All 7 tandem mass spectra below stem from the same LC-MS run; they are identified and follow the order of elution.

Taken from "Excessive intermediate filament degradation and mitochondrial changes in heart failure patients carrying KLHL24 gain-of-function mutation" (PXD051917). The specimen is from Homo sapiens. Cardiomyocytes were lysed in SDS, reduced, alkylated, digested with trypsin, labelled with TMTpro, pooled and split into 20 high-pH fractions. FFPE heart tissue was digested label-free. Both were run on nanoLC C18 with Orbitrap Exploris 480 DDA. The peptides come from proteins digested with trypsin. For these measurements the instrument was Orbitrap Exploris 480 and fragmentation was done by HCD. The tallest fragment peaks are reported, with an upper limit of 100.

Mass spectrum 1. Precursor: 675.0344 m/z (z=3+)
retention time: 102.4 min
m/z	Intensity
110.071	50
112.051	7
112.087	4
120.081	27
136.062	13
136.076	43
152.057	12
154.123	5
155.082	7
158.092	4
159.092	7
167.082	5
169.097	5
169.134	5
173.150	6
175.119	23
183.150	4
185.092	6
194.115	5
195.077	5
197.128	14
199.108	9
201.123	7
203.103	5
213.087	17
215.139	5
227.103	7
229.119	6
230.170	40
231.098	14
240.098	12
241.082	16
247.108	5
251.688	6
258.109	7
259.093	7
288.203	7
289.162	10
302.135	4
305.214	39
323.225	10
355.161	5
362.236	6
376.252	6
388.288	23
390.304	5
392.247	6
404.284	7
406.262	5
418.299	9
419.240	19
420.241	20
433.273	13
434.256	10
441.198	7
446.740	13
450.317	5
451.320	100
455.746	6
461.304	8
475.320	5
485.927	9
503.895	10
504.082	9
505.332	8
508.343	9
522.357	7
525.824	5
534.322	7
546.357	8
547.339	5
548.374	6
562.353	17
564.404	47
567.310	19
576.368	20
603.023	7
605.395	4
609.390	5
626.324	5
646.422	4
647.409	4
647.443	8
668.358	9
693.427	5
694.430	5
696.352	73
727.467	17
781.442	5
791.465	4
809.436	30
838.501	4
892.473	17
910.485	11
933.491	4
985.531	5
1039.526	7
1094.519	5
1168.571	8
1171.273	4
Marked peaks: 451.320 [y1 +K[+304.2071]], 564.404 [y2 +I], 727.467 [y3 +Y], 420.241 [b1 +[+304.2071]-D], 567.310 [b2 +F], 696.352 [b3 +E], 809.436 [b4 +L], 910.485 [b5 +T], 1039.526 [b6 +E], 1168.571 [b7 +E], 838.501 [y4-NH3], 892.473 [b5-H2O], 392.247 [a1], 668.358 [a3], 781.442 [a4], 120.081 [Imm-F], 136.076 [Imm-Y], 305.214 [tag ion]
Hits:
* [+304.2071]-DFELTEEQYIK[+304.2071] 0.99
Calculated monoisotopic mass: 2022.0807 Da; Bonds covered: 10 of 10; Protein: Progesterone-induced-blocking factor 1 (PIBF1, Q8WXW3)

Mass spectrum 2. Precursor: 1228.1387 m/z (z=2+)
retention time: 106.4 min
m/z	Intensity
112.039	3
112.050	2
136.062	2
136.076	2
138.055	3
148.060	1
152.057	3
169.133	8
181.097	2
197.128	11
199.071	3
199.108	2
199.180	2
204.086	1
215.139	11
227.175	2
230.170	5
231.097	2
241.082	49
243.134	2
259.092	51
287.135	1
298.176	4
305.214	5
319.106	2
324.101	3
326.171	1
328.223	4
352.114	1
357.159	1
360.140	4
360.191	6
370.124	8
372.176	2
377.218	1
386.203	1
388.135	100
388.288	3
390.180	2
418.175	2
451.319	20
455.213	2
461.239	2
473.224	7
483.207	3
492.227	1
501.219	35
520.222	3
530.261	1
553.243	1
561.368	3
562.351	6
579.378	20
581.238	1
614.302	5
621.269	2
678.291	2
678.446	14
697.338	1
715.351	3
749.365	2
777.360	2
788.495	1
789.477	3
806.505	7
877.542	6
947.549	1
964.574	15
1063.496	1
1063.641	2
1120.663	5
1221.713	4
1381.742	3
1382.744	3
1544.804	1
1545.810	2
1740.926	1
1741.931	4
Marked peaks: 451.319 [y1 +K[+304.2071]], 579.378 [y2 +Q], 678.446 [y3 +V], 806.505 [y4 +Q], 877.542 [y5 +A], 964.574 [y6 +S], 1063.641 [y7 +V], 1120.663 [y8 +G], 1221.713 [y9 +T], 1381.742 [y10 +C[+57.0215]], 1544.804 [y11 +Y], 1740.926 [y13 +PV], 259.092 [b2 +[+42.0106]-SE], 388.135 [b3 +E], 501.219 [b4 +I], 614.302 [b5 +I], 715.351 [b6 +T], 561.368 [y2-H2O], 562.351 [y2-NH3], 788.495 [y4-H2O], 789.477 [y4-NH3], 947.549 [y6-NH3], 241.082 [b2-H2O], 370.124 [b3-H2O], 483.207 [b4-H2O], 697.338 [b6-H2O], 231.097 [a2], 360.140 [a3], 473.224 [a4], 169.133 [int PV-CO], 181.097 [int TP-H2O], 197.128 [int PV], 199.108 [int TP], 199.180 [int II-CO], 215.139 [int IT], 227.175 [int II], 243.134 [int EI], 287.135 [int SAQ], 298.176 [int TPV], 319.106 [int C[+57.0215]TG], 324.101 [int YC[+57.0215]], 328.223 [int IIT], 360.191 [int PVY], 372.176 [int EEI], 386.203 [int VSAQ], 418.175 [int C[+57.0215]TGV], 461.239 [int TPVY], 520.222 [int PVYC[+57.0215]], 621.269 [int PVYC[+57.0215]T], 678.291 [int PVYC[+57.0215]TG], 136.076 [Imm-Y], 305.214 [tag ion], 1382.744 [y10 13C], 1545.810 [y11 13C]
Hits:
* [+42.0106]-SEEIITPVYC[+57.0215]TGVSAQVQK[+304.2071] 0.99
Calculated monoisotopic mass: 2454.2637 Da; Bonds covered: 16 of 18; Protein: Calpain-1 catalytic subunit (CAPN1, P07384)

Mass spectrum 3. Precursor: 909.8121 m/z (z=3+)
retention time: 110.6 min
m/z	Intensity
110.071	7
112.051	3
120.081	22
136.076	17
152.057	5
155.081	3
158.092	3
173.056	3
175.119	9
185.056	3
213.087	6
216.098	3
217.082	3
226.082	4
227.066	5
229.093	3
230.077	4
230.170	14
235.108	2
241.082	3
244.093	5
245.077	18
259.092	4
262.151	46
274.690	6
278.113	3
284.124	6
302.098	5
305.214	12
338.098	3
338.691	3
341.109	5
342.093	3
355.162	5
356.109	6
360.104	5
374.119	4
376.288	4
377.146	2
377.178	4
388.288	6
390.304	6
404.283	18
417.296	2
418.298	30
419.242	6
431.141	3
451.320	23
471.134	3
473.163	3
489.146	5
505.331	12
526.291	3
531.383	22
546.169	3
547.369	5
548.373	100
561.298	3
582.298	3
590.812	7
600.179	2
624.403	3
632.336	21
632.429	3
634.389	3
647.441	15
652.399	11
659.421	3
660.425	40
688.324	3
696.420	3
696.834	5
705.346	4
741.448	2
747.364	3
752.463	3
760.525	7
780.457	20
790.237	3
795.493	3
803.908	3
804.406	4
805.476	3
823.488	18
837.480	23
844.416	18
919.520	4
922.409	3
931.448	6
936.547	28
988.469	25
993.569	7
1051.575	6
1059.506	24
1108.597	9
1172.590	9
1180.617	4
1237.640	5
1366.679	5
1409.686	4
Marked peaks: 451.320 [y1 +K[+304.2071]], 548.373 [y2 +P], 274.690 [y2^2], 647.441 [y3 +V], 760.525 [y4 +I], 404.283 [b1 +[+304.2071]-V], 505.331 [b2 +T], 652.399 [b3 +F], 780.457 [b4 +Q], 837.480 [b5 +G], 936.547 [b6 +V], 993.569 [b7 +G], 1108.597 [b8 +D], 1237.640 [b9 +E], 1366.679 [b10 +E], 634.389 [b3-H2O], 919.520 [b6-NH3], 376.288 [a1], 624.403 [a3], 752.463 [a4], 302.098 [int GDE], 342.093 [int DED-H2O], 356.109 [int DEE-H2O], 360.104 [int DED], 374.119 [int DEE], 431.141 [int GDEE], 489.146 [int DEED], 120.081 [Imm-F], 305.214 [tag ion]
Hits:
* [+304.2071]-VTFQGVGDEEDEDEIIVPK[+304.2071] 0.99
Calculated monoisotopic mass: 2726.4148 Da; Bonds covered: 14 of 18; Protein: CD2 antigen cytoplasmic tail-binding protein 2 (CD2BP2, O95400)
Looks chimeric with: [+304.2071]-ILEYNNENDFLAGSPDAAIDSR (3+, m/z 910.12): 175.119 [y1], 262.151 [y2], 377.178 [y3], 531.383 [b2], 561.298 [y5], 632.336 [y6], 660.425 [b3], 747.364 [y7], 823.488 [b4], 844.416 [y8], 931.448 [y9], 988.469 [y10], 1051.575 [b6], 1059.506 [y11], 1172.590 [y12], 1180.617 [b7], 1409.686 [b9]

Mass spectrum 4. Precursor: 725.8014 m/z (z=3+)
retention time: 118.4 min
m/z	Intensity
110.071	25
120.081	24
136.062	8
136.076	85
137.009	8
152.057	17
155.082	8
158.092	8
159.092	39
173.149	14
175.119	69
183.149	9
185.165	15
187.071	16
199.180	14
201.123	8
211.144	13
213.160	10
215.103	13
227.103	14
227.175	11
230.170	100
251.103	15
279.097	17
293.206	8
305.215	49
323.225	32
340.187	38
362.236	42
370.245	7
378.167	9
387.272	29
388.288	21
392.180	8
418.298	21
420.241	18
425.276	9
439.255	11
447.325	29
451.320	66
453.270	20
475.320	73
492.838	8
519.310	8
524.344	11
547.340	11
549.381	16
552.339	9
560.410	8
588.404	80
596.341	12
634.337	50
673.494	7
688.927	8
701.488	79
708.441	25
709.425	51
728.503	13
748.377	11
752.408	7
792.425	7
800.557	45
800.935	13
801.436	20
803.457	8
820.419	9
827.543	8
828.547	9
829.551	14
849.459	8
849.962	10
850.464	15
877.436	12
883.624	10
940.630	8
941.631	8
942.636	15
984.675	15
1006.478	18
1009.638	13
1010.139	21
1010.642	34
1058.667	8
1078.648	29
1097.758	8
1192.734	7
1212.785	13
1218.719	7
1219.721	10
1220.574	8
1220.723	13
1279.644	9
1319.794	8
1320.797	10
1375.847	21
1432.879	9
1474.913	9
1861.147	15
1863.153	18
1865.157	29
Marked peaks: 451.320 [y1 +K[+304.2071]], 883.624 [y2 +K[+304.2071]], 984.675 [y3 +T], 492.838 [y3^2], 1097.758 [y4 +I], 549.381 [y4^2], 1212.785 [y5 +D], 1375.847 [y6 +Y], 1474.913 [y7 +V], 362.236 [b1 +[+304.2071]-G], 475.320 [b2 +I], 588.404 [b3 +I], 701.488 [b4 +L], 800.557 [b5 +V], 1078.648 [b7 +YD], 447.325 [a2], 560.410 [a3], 673.494 [a4], 378.167 [int VYD], 392.180 [int YDI], 136.076 [Imm-Y], 305.215 [tag ion]
Hits:
* [+304.2071]-GIILVYDITK[+304.2071]K[+304.2071] 0.99
Calculated monoisotopic mass: 2174.3860 Da; Bonds covered: 10 of 10; Protein: Ras-related protein Rab-12 (RAB12, Q6IQ22)

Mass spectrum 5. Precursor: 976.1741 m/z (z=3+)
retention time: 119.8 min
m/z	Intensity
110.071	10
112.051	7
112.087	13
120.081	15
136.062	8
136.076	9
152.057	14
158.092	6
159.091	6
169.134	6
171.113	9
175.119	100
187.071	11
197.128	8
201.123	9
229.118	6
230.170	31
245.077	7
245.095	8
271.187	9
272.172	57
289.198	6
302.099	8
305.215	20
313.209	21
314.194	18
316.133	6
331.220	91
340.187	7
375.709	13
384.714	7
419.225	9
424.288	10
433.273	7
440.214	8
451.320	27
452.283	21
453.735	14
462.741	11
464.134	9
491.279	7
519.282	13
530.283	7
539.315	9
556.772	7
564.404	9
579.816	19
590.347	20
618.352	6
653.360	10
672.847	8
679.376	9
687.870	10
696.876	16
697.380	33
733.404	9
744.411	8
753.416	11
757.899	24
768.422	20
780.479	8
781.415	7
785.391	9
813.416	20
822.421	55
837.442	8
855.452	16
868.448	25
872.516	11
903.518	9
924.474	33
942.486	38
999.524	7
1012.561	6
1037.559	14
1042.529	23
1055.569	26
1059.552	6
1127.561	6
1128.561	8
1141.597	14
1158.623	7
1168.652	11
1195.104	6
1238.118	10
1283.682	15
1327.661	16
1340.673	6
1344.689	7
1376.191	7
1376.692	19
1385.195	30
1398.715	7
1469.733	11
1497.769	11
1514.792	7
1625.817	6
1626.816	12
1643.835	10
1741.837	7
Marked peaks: 175.119 [y1 +R], 331.220 [y2 +R], 1059.552 [y9], 530.283 [y9^2], 1158.623 [y10 +V], 579.816 [y10^2], 1344.689 [y12 +GE], 672.847 [y12^2], 1514.792 [y14 +GL], 757.899 [y14^2], 1643.835 [y15 +E], 822.421 [y15^2], 1238.118 [y24^2], 452.283 [b1 +[+304.2071]-F], 539.315 [b2 +S], 697.380 [b4 +GT], 768.422 [b5 +A], 855.452 [b6 +S], 942.486 [b7 +S], 1055.569 [b8 +I], 1168.652 [b9 +I], 1283.682 [b10 +D], 1469.733 [b12 +EG], 1376.692 [b24^2], 158.092 [y1-NH3], 313.209 [y2-H2O], 314.194 [y2-NH3], 785.391 [y6-NH3], 1042.529 [y9-NH3], 1141.597 [y10-NH3], 1327.661 [y12-NH3], 1497.769 [y14-NH3], 1625.817 [y15-H2O], 1626.816 [y15-NH3], 813.416 [y15-H2O^2], 1741.837 [y16-NH3], 679.376 [b4-H2O], 837.442 [b6-H2O], 924.474 [b7-H2O], 1037.559 [b8-H2O], 424.288 [a1], 171.113 [int GL], 187.071 [int EG], 201.123 [int SI], 229.118 [int ID], 245.077 [int DE], 302.099 [int DEG], 112.087 [Imm-R-NH3], 120.081 [Imm-F], 305.215 [tag ion]
Hits:
* [+304.2071]-FSGTASSIIDEGLGEVGTVNEIDRR 0.99
Calculated monoisotopic mass: 2925.5004 Da; Bonds covered: 16 of 24; Protein: Versican core protein (VCAN, P13611)

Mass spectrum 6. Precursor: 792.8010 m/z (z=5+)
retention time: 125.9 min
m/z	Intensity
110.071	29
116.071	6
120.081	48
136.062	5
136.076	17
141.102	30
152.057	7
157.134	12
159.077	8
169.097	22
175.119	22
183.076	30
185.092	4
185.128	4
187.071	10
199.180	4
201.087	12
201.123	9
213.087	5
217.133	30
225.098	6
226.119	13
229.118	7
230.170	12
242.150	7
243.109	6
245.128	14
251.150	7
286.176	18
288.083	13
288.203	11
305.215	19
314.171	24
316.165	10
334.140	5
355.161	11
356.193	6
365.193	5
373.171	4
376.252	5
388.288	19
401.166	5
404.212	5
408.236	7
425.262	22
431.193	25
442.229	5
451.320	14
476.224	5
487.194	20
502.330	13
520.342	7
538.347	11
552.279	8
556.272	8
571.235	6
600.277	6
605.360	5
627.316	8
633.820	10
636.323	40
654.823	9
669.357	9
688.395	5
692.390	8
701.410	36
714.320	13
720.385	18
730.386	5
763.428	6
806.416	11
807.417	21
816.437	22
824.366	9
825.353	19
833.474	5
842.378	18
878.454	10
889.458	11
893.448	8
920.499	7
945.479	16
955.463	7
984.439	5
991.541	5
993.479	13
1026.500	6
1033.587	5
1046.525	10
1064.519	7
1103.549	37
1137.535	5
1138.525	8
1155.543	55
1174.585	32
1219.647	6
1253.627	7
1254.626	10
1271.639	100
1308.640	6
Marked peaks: 175.119 [y1 +R], 288.203 [y2 +I], 425.262 [y3 +H], 538.347 [y4 +I], 701.410 [y5 +Y], 816.437 [y6 +D], 945.479 [y7 +E], 1046.525 [y8 +T], 1103.549 [y9 +G], 552.279 [y9^2], 1174.585 [y10 +A], 1271.639 [y11 +P], 636.323 [y11^2], 201.087 [b2 +[+42.0106]-SA], 314.171 [b3 +I], 442.229 [b4 +Q], 556.272 [b5 +N], 669.357 [b6 +L], 806.416 [b7 +H], 893.448 [b8 +S], 1155.543 [b10 +FD], 408.236 [y3-NH3], 1253.627 [y11-H2O], 627.316 [y11-H2O^2], 183.076 [b2-H2O], 1137.535 [b10-H2O], 1138.525 [b10-NH3], 286.176 [a3], 141.102 [int PA-CO], 157.134 [int AI-CO], 159.077 [int AS], 169.097 [int PA], 185.092 [int DP-CO], 185.128 [int AI], 187.071 [int AD], 201.123 [int DL-CO], 213.087 [int DP], 217.133 [int PF-CO], 225.098 [int HS], 226.119 [int PAG], 229.118 [int DL], 242.150 [int IQ], 243.109 [int QN], 245.128 [int PF], 251.150 [int LH], 288.083 [int GDD], 316.165 [int PFA], 334.140 [int FAD], 356.193 [int IQN], 365.193 [int NLH], 401.166 [int GDDL], 431.193 [int DPFA], 487.194 [int HSFD], 502.330 [int SK[+304.2071]-H2O], 520.342 [int SK[+304.2071]], 571.235 [int PAGTED], 605.360 [int K[+304.2071]GD], 692.390 [int SK[+304.2071]GD], 720.385 [int K[+304.2071]GDD], 110.071 [Imm-H], 120.081 [Imm-F], 136.076 [Imm-Y], 305.215 [tag ion], 1254.626 [y11-H2O 13C]
Hits:
* [+42.0106]-SAIQNLHSFDPFADASK[+304.2071]GDDLLPAGTEDYIHIR 0.99
Calculated monoisotopic mass: 3958.9662 Da; Bonds covered: 19 of 32; Protein: Eukaryotic translation initiation factor 1 (EIF1, P41567)

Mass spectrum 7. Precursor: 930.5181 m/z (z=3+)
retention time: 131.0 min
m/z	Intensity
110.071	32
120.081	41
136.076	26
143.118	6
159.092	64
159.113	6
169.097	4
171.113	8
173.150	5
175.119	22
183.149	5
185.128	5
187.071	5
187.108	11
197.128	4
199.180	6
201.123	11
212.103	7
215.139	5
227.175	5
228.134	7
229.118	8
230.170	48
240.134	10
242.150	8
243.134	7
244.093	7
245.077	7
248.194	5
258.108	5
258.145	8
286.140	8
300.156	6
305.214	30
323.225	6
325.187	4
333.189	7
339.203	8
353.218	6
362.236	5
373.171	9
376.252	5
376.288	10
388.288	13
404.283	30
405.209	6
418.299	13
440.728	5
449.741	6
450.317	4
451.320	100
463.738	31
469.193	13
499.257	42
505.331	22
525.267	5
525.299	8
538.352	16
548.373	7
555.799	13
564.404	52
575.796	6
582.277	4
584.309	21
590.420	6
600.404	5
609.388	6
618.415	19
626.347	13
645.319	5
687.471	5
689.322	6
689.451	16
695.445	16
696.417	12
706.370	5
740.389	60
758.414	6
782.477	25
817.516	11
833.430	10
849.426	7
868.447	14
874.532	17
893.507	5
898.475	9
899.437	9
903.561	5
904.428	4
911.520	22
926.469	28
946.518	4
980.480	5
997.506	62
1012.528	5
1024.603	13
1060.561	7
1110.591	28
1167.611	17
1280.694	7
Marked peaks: 451.320 [y1 +K[+304.2071]], 564.404 [y2 +L], 695.445 [y3 +M], 782.477 [y4 +S], 911.520 [y5 +E], 1024.603 [y6 +I], 362.236 [b1 +[+304.2071]-G], 525.299 [b2 +Y], 626.347 [b3 +T], 740.389 [b4 +N], 926.469 [b5 +W], 997.506 [b6 +A], 1110.591 [b7 +I], 1167.611 [b8 +G], 1280.694 [b9 +L], 893.507 [y5-H2O], 980.480 [b6-NH3], 898.475 [a5], 240.134 [int GLS-H2O], 242.150 [int AIG], 258.145 [int GLS], 286.140 [int VAD], 300.156 [int ADL], 373.171 [int SVAD], 136.076 [Imm-Y], 159.092 [Imm-W], 305.214 [tag ion]
Hits:
* [+304.2071]-GYTNWAIGLSVADLIESMLK[+304.2071] 0.99
Calculated monoisotopic mass: 2788.5330 Da; Bonds covered: 15 of 19; Protein: L-lactate dehydrogenase B chain (LDHB, P07195)